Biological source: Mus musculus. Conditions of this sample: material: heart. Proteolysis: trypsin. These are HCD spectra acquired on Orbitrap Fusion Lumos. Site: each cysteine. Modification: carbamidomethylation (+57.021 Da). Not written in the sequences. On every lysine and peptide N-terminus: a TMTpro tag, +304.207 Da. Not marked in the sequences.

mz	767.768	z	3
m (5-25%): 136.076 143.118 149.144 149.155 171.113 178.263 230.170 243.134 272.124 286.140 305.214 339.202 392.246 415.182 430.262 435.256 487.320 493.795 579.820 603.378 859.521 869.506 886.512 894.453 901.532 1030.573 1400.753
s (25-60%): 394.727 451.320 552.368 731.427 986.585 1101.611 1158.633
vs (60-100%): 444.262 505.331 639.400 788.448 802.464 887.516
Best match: SLPEGVVDGIEVYSTK
P(correct): 0.99
Share of listed intensity explained: 77% | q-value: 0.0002 | Species: Mus musculus | Neutral mass: 2300.282 Da
Ions assigned: imm(Y) (136.076), GI-CO internal (143.118), GI internal (171.113), IE internal (243.134), VDG internal (272.124), EGV internal (286.140), intact tag (305.214), b1 (392.246), DGIE internal (415.182), y1 (451.320), b2-H2O (487.320), b2 (505.331), y2 (552.368), y3 (639.400), b4 (731.427), b5 (788.448), y4 (802.464), a6 (859.521), b6-H2O (869.506), b6 (887.516), y5 (901.532), b7 (986.585), y6 (1030.573), b8 (1101.611), b9 (1158.633), b11 (1400.753)